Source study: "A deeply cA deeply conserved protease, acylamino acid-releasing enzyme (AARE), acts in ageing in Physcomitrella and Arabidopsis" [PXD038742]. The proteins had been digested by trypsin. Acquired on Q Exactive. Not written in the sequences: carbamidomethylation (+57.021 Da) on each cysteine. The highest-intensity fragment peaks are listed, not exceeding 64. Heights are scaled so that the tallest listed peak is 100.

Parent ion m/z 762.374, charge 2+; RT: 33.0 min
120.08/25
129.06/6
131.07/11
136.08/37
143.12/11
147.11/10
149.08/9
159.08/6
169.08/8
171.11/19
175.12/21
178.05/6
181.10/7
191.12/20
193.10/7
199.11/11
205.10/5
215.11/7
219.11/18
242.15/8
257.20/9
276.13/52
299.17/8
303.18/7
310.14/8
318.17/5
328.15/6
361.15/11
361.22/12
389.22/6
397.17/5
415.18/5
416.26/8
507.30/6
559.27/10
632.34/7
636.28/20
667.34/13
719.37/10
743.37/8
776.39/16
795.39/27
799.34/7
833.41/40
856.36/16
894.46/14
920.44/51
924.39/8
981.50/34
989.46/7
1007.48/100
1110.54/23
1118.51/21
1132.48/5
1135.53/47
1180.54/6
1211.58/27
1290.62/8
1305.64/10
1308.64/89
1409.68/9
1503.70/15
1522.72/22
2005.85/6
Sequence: AFGLQSSGGSSEIQR
Chance of being right: 99%
Other possibilities: none close
Chemical formula: C63H102N20O24
Protein match: MHD1 domain-containing protein (LOC112292651, A0A2K1JC04)
Location: 93-107
Neutral mass: 1522.733 Da
Peak identities: imm F 120.08 | GL-CO internal 143.12 | GL internal 171.11 | y1 175.12 | a2 191.12 | b2 219.11 | LQ internal 242.15 | b3 276.13 | GLQ internal 299.17 | y2 303.18 | a4 361.22 | b4 389.22 | y3 416.26 | y11-H2O++ 559.27 | y5 632.34 | y6 719.37 | y7 776.39 | y8 833.41 | y9 920.44 | y10-H2O 989.46 | y10 1007.48 | y11-NH3 1118.51 | y11 1135.53 | y13 1305.64